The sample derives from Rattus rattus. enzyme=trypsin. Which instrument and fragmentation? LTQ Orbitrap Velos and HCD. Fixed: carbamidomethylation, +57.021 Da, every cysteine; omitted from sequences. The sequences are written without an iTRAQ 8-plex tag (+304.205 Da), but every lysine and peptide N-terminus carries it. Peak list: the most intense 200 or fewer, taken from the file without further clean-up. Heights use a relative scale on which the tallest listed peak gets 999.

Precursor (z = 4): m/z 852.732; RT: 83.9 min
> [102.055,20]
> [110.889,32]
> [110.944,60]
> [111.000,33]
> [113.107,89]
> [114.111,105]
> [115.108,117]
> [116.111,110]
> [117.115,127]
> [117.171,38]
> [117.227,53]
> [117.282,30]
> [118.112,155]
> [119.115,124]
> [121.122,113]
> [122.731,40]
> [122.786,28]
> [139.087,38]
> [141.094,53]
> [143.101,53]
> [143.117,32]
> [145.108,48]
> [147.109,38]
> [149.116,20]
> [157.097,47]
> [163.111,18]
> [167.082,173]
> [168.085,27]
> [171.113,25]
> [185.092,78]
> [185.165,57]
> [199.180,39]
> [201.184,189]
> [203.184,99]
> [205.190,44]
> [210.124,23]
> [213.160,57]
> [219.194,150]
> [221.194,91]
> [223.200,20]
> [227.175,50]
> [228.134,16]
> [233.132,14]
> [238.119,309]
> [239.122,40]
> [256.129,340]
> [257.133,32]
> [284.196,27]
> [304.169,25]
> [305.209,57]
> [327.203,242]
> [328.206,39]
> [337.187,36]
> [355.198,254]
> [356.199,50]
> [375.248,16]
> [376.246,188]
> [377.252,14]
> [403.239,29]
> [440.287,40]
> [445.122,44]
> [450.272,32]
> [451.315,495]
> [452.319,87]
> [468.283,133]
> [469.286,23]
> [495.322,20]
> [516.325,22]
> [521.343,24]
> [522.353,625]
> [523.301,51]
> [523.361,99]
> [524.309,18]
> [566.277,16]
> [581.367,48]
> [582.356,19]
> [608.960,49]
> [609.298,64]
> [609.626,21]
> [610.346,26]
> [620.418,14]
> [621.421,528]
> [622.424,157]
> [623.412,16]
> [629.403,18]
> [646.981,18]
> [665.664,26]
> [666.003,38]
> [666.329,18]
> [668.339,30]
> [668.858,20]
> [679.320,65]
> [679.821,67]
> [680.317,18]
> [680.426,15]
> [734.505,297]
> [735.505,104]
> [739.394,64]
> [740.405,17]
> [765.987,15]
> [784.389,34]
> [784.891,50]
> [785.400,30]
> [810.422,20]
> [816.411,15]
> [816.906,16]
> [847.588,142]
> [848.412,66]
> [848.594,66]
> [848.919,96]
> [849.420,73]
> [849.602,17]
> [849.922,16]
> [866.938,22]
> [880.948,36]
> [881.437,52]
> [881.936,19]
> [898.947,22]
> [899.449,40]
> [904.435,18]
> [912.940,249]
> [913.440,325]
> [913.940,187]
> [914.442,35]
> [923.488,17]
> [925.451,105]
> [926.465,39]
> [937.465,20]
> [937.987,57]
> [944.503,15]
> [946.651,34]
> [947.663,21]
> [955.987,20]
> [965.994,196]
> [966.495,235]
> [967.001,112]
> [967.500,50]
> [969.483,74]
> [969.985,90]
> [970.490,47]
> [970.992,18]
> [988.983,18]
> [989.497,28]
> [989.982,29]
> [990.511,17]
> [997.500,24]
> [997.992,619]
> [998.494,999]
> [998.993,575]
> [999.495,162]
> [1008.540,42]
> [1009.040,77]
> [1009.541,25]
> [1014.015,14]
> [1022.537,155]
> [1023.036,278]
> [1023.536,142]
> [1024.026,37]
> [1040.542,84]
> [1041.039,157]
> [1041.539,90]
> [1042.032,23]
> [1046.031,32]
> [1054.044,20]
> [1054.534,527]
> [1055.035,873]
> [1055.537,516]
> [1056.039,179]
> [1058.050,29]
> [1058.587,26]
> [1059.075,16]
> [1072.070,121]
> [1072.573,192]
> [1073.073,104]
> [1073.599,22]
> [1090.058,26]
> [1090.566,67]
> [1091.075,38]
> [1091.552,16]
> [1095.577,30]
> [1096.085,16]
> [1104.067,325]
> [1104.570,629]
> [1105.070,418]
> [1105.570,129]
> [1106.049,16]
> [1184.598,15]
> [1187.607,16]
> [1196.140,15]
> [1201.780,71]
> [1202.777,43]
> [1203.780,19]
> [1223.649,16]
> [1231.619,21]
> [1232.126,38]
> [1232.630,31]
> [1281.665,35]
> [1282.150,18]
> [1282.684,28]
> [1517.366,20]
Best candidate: AFSEADM[Oxidation]ERPLQELGLVPSAVLIVAK, 0.99
Mods: oxidation on M7; Theoretical neutral mass: 3406.8995 Da; Backbone bonds with an ion: 19 of 25; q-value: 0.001; Residues the ladder does not order: F2-S3, M7-R9, P10-L11, P18-A20
Annotation:
m/z 451.32: y1
m/z 522.35: y2
m/z 621.42: y3
m/z 734.51: y4
m/z 847.59: y5
m/z 946.65: y6
m/z 1201.78: y9
m/z 376.25: b1
m/z 610.35: b3
m/z 739.39: b4
m/z 810.42: b5
m/z 925.45: b6
m/z 679.32: b9(2+)
m/z 784.39: b11(2+)
m/z 848.41: b12(2+)
m/z 912.94: b13(2+)
m/z 969.48: b14(2+)
m/z 997.99: b15(2+)
m/z 1054.53: b16(2+)
m/z 1104.07: b17(2+)
m/z 1231.62: b20(2+)
m/z 904.44: b13-NH3(2+)
m/z 988.98: b15-H2O(2+)
m/z 1046.03: b16-NH3(2+)
m/z 1187.61: b19-NH3(2+)
m/z 495.32: a2
m/z 582.36: a3
m/z 238.12: internal PSA-H2O
m/z 256.13: internal PSA
m/z 284.20: internal LGL
m/z 355.20: internal VPSA
m/z 468.28: internal PSAVL
m/z 581.37: internal PSAVLI
m/z 102.06: imm(E)
m/z 305.21: intact tag
m/z 113.11: reporter
m/z 114.11: reporter
m/z 115.11: reporter
m/z 116.11: reporter
m/z 117.12: reporter
m/z 118.11: reporter
m/z 119.12: reporter
m/z 121.12: reporter
m/z 239.12: internal PSA-H2O isotope
m/z 257.13: internal PSA isotope
m/z 356.20: internal VPSA isotope
m/z 377.25: b1 isotope
m/z 452.32: y1 isotope
m/z 469.29: internal PSAVL isotope
m/z 523.36: y2 isotope
m/z 622.42: y3 isotope
m/z 679.82: b9(2+) isotope
m/z 680.32: b9(2+) 2nd isotope
m/z 735.51: y4 isotope
m/z 740.41: b4 isotope
m/z 784.89: b11(2+) isotope
m/z 785.40: b11(2+) 2nd isotope
m/z 848.59: y5 isotope
m/z 848.92: b12(2+) isotope
m/z 849.42: b12(2+) 2nd isotope
m/z 849.60: y5 2nd isotope
m/z 849.92: b12(2+) 3rd isotope
m/z 913.44: b13(2+) isotope
m/z 913.94: b13(2+) 2nd isotope
m/z 914.44: b13(2+) 3rd isotope
m/z 926.47: b6 isotope
m/z 947.66: y6 isotope
m/z 969.99: b14(2+) isotope
m/z 970.49: b14(2+) 2nd isotope
m/z 970.99: b14(2+) 3rd isotope
m/z 989.50: b15-H2O(2+) isotope
m/z 998.49: b15(2+) isotope
m/z 998.99: b15(2+) 2nd isotope
m/z 999.50: b15(2+) 3rd isotope
m/z 1055.04: b16(2+) isotope
m/z 1055.54: b16(2+) 2nd isotope
m/z 1056.04: b16(2+) 3rd isotope
m/z 1104.57: b17(2+) isotope
m/z 1105.07: b17(2+) 2nd isotope
m/z 1105.57: b17(2+) 3rd isotope
m/z 1202.78: y9 isotope
m/z 1203.78: y9 2nd isotope
m/z 1232.13: b20(2+) isotope
m/z 1232.63: b20(2+) 2nd isotope